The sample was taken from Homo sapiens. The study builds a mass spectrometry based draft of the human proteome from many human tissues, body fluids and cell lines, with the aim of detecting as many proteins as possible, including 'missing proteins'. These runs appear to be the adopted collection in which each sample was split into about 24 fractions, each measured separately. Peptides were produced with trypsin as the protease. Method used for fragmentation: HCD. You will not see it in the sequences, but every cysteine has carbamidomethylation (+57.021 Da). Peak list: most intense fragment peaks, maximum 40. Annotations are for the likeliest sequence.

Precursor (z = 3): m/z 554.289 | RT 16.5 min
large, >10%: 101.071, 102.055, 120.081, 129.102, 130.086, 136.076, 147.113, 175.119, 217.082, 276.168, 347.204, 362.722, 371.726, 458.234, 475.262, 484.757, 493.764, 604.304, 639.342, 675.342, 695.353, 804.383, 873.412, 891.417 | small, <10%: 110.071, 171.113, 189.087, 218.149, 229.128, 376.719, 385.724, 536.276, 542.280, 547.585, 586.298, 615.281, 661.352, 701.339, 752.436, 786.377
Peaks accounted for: {"175.12": "y(1) +R", "276.17": "y(2) +T", "347.20": "y(3) +A", "475.26": "y(4) +Q", "604.30": "y(5) +E", "675.34": "y(6) +A", "804.38": "y(7) +E", "891.42": "y(8) +S", "695.35": "y(12)^2", "385.72": "b(6)^2", "493.76": "b(8)^2 +SE", "458.23": "y(4)-NH3", "229.13": "y(4)-H2O^2", "586.30": "y(5)-H2O", "786.38": "y(7)-H2O", "873.41": "y(8)-H2O", "639.34": "b(5)-H2O", "752.44": "b(6)-H2O", "376.72": "b(6)-H2O^2", "484.76": "b(8)-H2O^2", "189.09": "internal SE-CO", "217.08": "internal SE", "101.07": "immonium Q", "102.06": "immonium E"}
Matches:
- [Acetyl]-TKKQELSEAEQATR, probability 0.99
PTMs: acetylation on the N-terminus
Formula: C68H117N21O27
Theoretical neutral mass: 1659.8428 Da
Bond coverage: 9 of 13
Organism: Homo sapiens
Neutral mass: 1659.845 Da